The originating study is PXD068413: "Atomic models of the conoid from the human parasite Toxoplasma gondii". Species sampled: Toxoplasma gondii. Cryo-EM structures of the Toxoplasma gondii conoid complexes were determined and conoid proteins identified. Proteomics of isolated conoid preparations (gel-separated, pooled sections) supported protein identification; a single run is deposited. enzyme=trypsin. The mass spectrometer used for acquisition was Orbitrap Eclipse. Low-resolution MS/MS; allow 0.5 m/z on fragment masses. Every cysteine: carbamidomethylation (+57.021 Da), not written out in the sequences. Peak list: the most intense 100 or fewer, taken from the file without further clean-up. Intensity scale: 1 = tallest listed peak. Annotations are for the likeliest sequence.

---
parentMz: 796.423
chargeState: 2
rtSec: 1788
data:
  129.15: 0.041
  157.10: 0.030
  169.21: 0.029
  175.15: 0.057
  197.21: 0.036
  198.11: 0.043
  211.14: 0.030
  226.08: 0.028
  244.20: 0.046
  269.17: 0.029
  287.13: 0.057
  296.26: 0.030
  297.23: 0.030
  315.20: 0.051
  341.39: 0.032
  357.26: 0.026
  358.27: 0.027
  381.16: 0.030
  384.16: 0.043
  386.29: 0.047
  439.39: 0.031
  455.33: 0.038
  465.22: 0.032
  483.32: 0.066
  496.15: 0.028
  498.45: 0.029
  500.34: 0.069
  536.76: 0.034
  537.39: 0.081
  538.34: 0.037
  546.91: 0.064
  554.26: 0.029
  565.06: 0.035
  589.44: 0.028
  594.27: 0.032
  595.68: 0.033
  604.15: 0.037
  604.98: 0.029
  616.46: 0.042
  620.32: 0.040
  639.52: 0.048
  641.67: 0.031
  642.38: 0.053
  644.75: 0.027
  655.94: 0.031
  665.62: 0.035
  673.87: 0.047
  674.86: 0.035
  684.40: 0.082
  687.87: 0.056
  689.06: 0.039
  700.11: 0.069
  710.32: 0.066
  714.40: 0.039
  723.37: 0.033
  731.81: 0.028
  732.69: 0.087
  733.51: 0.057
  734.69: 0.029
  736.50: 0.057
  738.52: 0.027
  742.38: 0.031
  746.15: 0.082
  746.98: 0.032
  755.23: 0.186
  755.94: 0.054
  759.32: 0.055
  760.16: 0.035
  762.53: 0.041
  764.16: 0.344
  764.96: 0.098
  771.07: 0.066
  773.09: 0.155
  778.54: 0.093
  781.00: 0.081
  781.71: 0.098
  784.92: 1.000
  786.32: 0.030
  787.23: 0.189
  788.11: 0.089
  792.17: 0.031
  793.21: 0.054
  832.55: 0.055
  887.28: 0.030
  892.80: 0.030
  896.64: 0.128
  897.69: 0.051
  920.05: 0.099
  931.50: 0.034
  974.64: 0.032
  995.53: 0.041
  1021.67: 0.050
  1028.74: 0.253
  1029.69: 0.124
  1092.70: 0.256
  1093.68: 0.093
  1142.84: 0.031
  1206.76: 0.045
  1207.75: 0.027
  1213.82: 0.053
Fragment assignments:
175.15 → y1
198.11 → b3-H2O
297.23 → b4-H2O
315.20 → b4
358.27 → a5
386.29 → b5
483.32 → b6-NH3
500.34 → b6
537.39 → y4
538.34 → y4 iso1
684.40 → y5
778.54 → b9-NH3
896.64 → y7
897.69 → y7 iso1
1092.70 → y9
1093.68 → y9 iso1
1206.76 → y10
1207.75 → y10 iso1
Candidate: ASGVANPVVIM[+15.9949]PQHR
Probability: 0.98
Alternative assignments: nothing close
Modifications: oxidation on M11 | Formula: C68H114N22O20S | Calculated mass: 1590.8300 Da | Intensity explained: 19% | Bond coverage: 7 of 14 | Protein: Uncharacterized protein (TGME49_230940, S8F2W9) | Residues: 489-503 | Observed mass: 1590.831 Da